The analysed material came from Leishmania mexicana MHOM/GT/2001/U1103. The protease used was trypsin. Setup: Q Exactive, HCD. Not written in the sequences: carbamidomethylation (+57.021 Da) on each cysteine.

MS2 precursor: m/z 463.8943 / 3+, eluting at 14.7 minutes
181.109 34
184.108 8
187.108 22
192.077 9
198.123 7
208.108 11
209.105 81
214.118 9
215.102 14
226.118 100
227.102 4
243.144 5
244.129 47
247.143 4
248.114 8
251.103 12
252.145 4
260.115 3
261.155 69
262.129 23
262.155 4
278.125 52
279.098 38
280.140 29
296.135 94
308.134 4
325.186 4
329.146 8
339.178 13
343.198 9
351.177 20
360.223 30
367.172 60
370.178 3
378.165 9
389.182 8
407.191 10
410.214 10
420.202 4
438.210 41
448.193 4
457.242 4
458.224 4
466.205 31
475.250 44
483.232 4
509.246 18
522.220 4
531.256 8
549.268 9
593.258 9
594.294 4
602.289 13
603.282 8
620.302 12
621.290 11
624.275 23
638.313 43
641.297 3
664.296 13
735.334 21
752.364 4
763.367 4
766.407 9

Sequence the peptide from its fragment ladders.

A precursor at m/z 463.8943 with charge 3+ means a neutral mass of 1388.661 Da.

y series, C-terminal end first, starting from the mass of water plus a proton (19.018):
y2 261.155: +242.137 = a gap, perhaps E + L/I, or K + N
y3 360.223: +99.068 = V
y4 475.250: +115.027 = D
y5 638.313: +163.063 = Y
y6 766.407: +128.094 = K
Final y -> MH+: 623.26 = a gap (residues unknown)

b ions in order from the N-terminus, measured from a proton (1.007):
b ion 296.135: +295.128 = a gap (residues unknown)
b ion 367.172: +71.037 = A
b ion 438.210: +71.038 = A
b ion 509.246: +71.036 = A
b ion 624.275: +115.029 = D
b ion 752.364: +128.089 = K

Result: {295.128}AAADKYDV{242.137}, incomplete where a mass is shown.

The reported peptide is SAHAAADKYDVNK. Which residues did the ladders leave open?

SAH accounts for the 295.128 gap (calc. 295.128).
NK accounts for the 242.137 gap (calc. 242.138).
The whole peptide comes to 1388.668 Da, against 1388.661 measured.

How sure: 90%
What each peak is: y2 at 261.16 | y3 at 360.22 | y4 at 475.25 | y5 at 638.31 | y6 at 766.41 | b3 at 296.14 | b4 at 367.17 | b5 at 438.21 | b6 at 509.25 | b7 at 624.28 | b8 at 752.36 | b9^2 at 458.22 | y2-H2O at 243.14 | y2-NH3 at 244.13 | y3-NH3 at 343.20 | y4-H2O at 457.24 | y5-H2O at 620.30 | y5-NH3 at 621.29 | b3-H2O at 278.13 | b5-H2O at 420.20 | b8-NH3 at 735.33 | a4 at 339.18 | a5 at 410.21 | internal AH-CO at 181.11 | internal DV-CO at 187.11 | internal AH at 209.11 | internal VN at 214.12 | internal DV at 215.10 | internal YD-CO at 251.10 | internal YD at 279.10 | internal AHA at 280.14 | internal DVN at 329.15 | internal AHAA at 351.18 | internal YDV at 378.17 | internal DKY at 407.19 | internal DKYD at 522.22